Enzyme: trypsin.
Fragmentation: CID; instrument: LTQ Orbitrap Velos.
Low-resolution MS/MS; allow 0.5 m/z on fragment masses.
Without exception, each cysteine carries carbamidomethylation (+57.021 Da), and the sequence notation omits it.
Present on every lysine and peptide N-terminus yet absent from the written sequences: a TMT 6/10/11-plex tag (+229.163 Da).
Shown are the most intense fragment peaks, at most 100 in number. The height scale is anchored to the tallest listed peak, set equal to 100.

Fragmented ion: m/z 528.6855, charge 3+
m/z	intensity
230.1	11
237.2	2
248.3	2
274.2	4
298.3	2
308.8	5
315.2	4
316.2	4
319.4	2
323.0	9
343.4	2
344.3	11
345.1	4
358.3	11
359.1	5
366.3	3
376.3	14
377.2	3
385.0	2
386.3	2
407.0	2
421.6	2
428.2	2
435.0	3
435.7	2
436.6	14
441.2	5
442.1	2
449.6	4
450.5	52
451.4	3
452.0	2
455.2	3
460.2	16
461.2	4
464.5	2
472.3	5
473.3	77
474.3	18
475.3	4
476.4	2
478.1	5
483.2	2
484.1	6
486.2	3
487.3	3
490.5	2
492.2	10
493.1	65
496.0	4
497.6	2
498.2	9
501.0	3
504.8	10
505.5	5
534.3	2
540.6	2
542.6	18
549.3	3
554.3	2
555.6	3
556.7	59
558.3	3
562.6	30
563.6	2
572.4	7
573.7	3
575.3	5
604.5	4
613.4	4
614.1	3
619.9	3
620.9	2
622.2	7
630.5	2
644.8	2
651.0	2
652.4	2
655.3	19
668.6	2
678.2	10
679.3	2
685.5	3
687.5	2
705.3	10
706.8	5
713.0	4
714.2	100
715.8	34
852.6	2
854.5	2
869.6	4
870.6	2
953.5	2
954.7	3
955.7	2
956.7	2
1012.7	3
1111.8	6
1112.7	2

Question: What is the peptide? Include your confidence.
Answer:
- GKAPSLVPK - near certain, 99%

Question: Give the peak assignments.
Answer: b2^2 at 323.0, y4^2 at 343.4, y1-H2O or b3^2 at 358.3, y1 at 376.3, y1 M+1 at 377.2, b5^2 at 450.5, y2 at 473.3, y2 M+1 at 474.3, b6-H2O^2 or b6-NH3^2 at 498.2, b7^2 at 556.7, y3 at 572.4, y4 at 685.5, b3 at 715.8, y6 at 869.6, y6 M+1 at 870.6, b6 at 1012.7, b7 at 1111.8, b7 M+1 at 1112.7

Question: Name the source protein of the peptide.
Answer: Uncharacterized protein (PECAL_5P15240, A0A8J2SU26), residues 232 to 240.

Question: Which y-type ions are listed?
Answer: y1, y2, y3, y4 and y6.

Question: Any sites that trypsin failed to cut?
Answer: 1, after K2.

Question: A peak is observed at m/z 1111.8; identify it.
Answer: What appears at m/z 1111.8 is b7, namely the first 7 residues (GKAPSLV), charge 1+.